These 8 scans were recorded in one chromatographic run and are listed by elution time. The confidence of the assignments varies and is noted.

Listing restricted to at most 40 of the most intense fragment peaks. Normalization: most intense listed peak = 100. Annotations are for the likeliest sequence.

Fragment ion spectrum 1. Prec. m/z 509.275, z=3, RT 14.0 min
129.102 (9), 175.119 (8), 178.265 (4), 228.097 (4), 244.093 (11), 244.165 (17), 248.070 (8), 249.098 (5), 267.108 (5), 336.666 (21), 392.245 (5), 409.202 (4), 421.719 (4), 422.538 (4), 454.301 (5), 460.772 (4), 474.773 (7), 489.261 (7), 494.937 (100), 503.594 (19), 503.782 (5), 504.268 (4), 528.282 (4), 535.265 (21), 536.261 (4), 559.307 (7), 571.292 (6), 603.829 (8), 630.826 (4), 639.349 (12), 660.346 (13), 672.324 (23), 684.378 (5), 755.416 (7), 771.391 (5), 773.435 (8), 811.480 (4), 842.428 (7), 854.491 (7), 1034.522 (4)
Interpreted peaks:
- y1, 175.12
- y5 2+, 336.67
- y7 2+, 421.72
- precursor-NH3 3+, 503.59
- y4, 535.27
- b4, 571.29
- y5, 672.32
- b5, 684.38
- b6, 755.42
- y6, 771.39
- y7, 842.43
- b7, 854.49
Sequence: (carb)-RNEKIAVHC(cam)TVR
Estimated confidence: toss-up, 45%
Close rivals: RNEK(carb)IAVHC(cam)TVR (toss-up, 40%)
Localization is not certain.

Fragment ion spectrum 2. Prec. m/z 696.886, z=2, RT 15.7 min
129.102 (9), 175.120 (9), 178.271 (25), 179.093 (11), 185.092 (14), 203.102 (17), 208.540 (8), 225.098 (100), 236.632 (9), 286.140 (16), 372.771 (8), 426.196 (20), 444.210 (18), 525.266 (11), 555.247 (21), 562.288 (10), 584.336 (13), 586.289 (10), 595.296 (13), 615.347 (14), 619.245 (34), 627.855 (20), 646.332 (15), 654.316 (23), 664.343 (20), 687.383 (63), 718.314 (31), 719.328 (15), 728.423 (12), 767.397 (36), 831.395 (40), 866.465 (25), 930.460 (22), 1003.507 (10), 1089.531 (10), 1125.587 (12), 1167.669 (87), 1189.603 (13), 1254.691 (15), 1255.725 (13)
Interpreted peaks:
- y1-H2O, 129.10
- int SP, 185.09
- b2, 225.10
- y11 2+, 584.34
- y6, 615.35
- y12 2+, 627.86
- b6-H2O, 646.33
- b6, 664.34
- precursor-H2O 2+, 687.38
- y7, 728.42
- y11, 1167.67
- y12, 1254.69
Sequence: HSPLTQLGPAKDK via the M+1 peak
Estimated confidence: likely, 75%
Close rivals: nothing close

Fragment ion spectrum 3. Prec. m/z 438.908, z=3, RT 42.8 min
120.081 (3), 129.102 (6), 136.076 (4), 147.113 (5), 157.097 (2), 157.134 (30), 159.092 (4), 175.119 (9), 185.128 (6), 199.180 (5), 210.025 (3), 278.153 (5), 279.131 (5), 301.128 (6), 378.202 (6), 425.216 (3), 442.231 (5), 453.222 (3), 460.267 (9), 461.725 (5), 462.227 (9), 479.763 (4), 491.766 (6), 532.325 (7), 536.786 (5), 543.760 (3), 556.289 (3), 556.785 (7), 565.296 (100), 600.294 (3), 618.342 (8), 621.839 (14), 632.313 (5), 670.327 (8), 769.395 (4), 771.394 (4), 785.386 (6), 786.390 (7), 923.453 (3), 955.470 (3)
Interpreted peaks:
- a2, 157.13
- immonium W, 159.09
- y1, 175.12
- b2, 185.13
- y3, 460.27
- y8 2+, 479.76
- y9 2+, 536.79
- y10-H2O 2+, 556.29
- y10-NH3 2+, 556.79
- y10 2+, 565.30
- y11 2+, 621.84
- y5, 632.31
- y6-NH3, 771.39
Sequence: ALGNGLRGDVWR via the M+1 peak
Estimated confidence: near certain, 99%
Close rivals: nothing close
Matched intensity: 60%; Cleavages seen: 7 of 11

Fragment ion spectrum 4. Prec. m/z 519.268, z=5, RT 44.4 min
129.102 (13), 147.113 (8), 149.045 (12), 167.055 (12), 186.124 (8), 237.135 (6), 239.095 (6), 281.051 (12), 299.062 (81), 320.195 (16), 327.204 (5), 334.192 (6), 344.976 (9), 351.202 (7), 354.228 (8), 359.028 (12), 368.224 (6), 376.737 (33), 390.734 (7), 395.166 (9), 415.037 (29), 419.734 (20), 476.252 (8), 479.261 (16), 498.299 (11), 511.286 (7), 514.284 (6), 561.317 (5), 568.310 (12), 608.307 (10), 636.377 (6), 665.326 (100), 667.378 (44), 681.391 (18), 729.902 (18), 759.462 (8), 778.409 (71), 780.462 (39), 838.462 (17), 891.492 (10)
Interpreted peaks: none
Sequence: no peptide assigned

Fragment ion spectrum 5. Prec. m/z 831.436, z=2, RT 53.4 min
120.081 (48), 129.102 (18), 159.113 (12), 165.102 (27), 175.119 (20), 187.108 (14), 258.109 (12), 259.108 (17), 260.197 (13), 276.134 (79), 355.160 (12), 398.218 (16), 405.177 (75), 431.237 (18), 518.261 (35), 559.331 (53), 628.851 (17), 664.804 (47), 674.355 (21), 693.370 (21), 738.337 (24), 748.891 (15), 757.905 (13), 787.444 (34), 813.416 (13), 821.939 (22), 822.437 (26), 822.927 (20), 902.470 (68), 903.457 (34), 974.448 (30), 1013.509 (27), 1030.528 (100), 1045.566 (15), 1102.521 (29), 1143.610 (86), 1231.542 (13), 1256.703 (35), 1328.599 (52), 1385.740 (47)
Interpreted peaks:
- immonium F, 120.08
- y1, 175.12
- int QE, 258.11
- b2-NH3, 259.11
- b2, 276.13
- b3, 405.18
- y3, 431.24
- b4, 518.26
- y4, 559.33
- y10 2+, 628.85
- y5, 674.36
- y11 2+, 693.37
- y12-NH3 2+, 748.89
- y6, 787.44
- y7, 902.47
- y8-NH3, 1013.51
- y8, 1030.53
- y9, 1143.61
- y10, 1256.70
- y11, 1385.74
Sequence: FQELLQDLDKQQR via the M+1 peak
Estimated confidence: near certain, 99%
Close rivals: nothing close
Matched intensity: 65%; Cleavages seen: 10 of 12

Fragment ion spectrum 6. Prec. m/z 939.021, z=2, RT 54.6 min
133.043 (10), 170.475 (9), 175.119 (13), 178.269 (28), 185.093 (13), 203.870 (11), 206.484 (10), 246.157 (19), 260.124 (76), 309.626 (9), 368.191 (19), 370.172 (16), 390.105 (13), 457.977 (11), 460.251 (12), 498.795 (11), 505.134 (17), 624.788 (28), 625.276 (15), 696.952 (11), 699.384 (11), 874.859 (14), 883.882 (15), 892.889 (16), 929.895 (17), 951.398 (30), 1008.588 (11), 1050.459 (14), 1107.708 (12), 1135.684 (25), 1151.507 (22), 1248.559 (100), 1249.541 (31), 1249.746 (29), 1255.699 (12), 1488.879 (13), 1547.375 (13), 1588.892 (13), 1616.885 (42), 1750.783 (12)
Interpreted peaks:
- y3, 260.12
- int PAAQ, 368.19
- y4-H2O, 370.17
- b10, 1135.68
- b11, 1249.75
- b14, 1488.88
- b15, 1616.89
Sequence: ILESQRLPVVNPAAQPSG via the M+1 peak
Estimated confidence: long shot, 35%
Close rivals: nothing close

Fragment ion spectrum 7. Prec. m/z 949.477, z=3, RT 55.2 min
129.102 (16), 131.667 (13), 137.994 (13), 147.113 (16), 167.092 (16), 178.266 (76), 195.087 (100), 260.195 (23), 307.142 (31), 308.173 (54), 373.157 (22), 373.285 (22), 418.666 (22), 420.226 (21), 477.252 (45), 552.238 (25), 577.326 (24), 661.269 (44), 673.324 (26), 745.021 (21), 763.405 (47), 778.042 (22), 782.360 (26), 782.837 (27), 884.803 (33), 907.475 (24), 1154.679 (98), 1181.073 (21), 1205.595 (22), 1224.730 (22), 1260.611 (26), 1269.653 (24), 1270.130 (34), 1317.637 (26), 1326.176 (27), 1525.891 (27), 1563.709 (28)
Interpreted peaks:
- y1-H2O, 129.10
- y1, 147.11
- a2, 167.09
- b2, 195.09
- y2, 260.20
- b3, 308.17
- y3, 373.29
- b5, 552.24
- b11 2+, 661.27
- y10, 1154.68
- y21-H2O 2+, 1260.61
- y21 2+, 1269.65
- y22 2+, 1326.18
Sequence: GHIEDC(cam)GHWTQIEKPTEVNQILIK via the M+1 peak
Estimated confidence: likely, 65%
Close rivals: GHIEDC(cam)GHWTQ(deam)IEKPTEVNQILIK (long shot, 10%)
A deamidated peptide is hard to tell from a heavier isotope of the unmodified one.

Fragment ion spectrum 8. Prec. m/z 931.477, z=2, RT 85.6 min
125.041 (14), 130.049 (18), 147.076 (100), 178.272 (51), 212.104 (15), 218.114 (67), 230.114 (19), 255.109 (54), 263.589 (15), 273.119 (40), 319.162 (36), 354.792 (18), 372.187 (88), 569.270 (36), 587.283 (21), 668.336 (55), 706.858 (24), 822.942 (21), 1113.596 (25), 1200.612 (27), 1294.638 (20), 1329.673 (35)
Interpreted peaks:
- y1-NH3, 130.05
- y1, 147.08
- y2, 218.11
- b2-H2O, 255.11
- b2, 273.12
- y3, 319.16
- b3, 372.19
- b5-H2O, 569.27
- b5, 587.28
- b6-H2O, 668.34
- b13-H2O 2+, 706.86
- b10, 1113.60
- b11, 1200.61
- b12, 1329.67
Sequence: (carb)-TQVQSVIDKASETLTAQ
Estimated confidence: very likely, 90%
Close rivals: nothing close
Matched intensity: 78%; Cleavages seen: 9 of 16

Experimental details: Sample species: Mus musculus. The study profiles the protein composition of 80S monosomes purified from nine adult mouse tissues to look for tissue-specific ribosome heterogeneity. It also profiles testes at 1, 2, 3 and 4 weeks after birth to follow ribosome composition during testis development. Recorded for this sample: material: kidney; time: adult; extract: 80S ribosome (monosome) proteins. Cleavage enzyme: trypsin. Which instrument and fragmentation? Orbitrap Fusion Lumos and HCD.